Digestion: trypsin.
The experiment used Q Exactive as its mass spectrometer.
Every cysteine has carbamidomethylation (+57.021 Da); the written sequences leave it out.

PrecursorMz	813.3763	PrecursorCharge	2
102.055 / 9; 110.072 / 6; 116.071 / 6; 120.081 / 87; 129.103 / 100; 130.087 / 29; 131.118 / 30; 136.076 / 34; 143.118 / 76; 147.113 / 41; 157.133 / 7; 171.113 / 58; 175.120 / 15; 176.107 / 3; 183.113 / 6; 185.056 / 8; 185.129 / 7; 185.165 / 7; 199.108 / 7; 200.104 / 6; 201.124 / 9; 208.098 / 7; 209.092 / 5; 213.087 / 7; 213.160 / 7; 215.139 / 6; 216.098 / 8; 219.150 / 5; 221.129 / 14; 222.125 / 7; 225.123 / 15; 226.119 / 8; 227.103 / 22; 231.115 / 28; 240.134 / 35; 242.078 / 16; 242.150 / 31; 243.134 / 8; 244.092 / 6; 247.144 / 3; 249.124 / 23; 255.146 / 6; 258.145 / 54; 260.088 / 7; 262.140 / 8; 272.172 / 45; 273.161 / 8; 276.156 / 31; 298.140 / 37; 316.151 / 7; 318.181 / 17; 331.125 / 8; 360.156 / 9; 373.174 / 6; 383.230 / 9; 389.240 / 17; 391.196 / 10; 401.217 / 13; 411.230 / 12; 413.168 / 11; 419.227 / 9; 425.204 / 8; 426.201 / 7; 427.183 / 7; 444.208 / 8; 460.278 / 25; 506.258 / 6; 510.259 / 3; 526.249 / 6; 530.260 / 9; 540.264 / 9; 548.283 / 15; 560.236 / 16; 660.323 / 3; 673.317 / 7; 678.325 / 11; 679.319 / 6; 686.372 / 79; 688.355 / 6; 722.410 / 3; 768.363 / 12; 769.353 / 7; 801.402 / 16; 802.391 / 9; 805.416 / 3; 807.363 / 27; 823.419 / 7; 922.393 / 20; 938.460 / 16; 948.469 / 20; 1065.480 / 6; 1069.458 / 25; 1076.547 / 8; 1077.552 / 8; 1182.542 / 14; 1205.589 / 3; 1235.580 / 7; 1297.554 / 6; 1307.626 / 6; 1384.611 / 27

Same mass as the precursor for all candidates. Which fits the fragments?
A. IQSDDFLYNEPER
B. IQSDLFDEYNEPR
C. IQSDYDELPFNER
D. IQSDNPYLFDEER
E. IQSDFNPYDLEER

B, IQSDLFDEYNEPR.

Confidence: 99%
Explained peaks:
imm. E: 102.06
imm. F: 120.08
imm. Y: 136.08
y1: 175.12
b2-NH3: 225.12
b2: 242.15
y2-NH3: 255.15
y2: 272.17
internal-SDL-H2O: 298.14
internal-SDL: 316.15
internal-QSD: 331.13
y3: 401.22
b4-H2O: 426.20
b4-NH3: 427.18
b4: 444.21
b5-NH3: 540.26
y5: 678.33
y6: 807.36
y7: 922.39
y8: 1069.46
y9: 1182.54
y10: 1297.55
y11: 1384.61